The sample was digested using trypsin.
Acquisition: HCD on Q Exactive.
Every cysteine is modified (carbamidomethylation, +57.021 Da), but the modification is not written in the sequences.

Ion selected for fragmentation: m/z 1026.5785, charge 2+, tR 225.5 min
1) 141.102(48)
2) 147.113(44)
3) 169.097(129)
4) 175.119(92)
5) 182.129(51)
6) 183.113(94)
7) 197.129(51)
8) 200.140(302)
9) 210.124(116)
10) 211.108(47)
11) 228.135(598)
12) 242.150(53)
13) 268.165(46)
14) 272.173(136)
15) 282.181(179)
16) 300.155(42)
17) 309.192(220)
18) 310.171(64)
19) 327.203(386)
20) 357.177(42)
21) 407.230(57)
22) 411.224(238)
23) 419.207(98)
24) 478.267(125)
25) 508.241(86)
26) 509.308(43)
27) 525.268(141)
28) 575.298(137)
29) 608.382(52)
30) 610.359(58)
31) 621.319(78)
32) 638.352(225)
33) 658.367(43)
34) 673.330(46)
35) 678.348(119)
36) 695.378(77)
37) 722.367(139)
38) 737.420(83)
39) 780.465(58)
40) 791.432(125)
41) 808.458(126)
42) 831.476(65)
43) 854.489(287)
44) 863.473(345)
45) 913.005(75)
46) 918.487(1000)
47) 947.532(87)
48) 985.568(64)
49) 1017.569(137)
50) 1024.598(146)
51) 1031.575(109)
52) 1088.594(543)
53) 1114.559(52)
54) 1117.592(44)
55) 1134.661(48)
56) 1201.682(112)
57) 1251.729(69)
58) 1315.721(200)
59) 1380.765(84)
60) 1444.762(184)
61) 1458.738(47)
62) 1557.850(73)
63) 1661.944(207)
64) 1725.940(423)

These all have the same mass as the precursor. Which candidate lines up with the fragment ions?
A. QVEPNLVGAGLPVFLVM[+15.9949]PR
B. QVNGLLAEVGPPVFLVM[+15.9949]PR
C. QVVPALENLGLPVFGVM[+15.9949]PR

Choice C, QVVPALENLGLPVFGVM[+15.9949]PR.

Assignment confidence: 0.90
Marked peaks:
| m/z | ion |
|---|---|
| 918.487 | y8 |
| 228.135 | b2 |
| 1088.594 | y10 |
| 1725.940 | y16 |
| 327.203 | b3 |
| 863.473 | y16^2 |
| 200.140 | a2 |
| 854.489 | y8-CH4SO |
| 411.224 | internal PALE |
| 638.352 | internal PALENL |
| 309.192 | b3-H2O |
| 1661.944 | y16-CH4SO |
| 1315.721 | y12 |
| 1444.762 | y13 |
| 282.181 | internal PAL |
| 1024.598 | y10-CH4SO |
| 525.268 | internal PALEN |
| 722.367 | y6 |
| 1017.569 | precursor-H2O^2 |
| 575.298 | y5 |
| 272.173 | y2 |
| 169.097 | internal PA |
| 478.267 | b5-NH3 |
| 210.124 | b2-H2O |
| 1201.682 | y11 |
| 1031.575 | y9 |
| 419.207 | y3 |
| 175.119 | y1 |
| 1380.765 | y13-CH4SO |
| 737.420 | b7 |
| 913.005 | y17^2 |
| 1557.850 | y14 |
| 1251.729 | y12-CH4SO |
| 831.476 | y16-CH4SO^2 |
| 407.230 | b4-NH3 |
| 608.382 | b6 |
| 197.129 | internal VP |
| 141.102 | internal PA-CO |
| 1134.661 | b11 |
| 211.108 | b2-NH3 |
| 268.165 | internal VPA |
| 658.367 | y12^2 |
| 357.177 | internal LEN |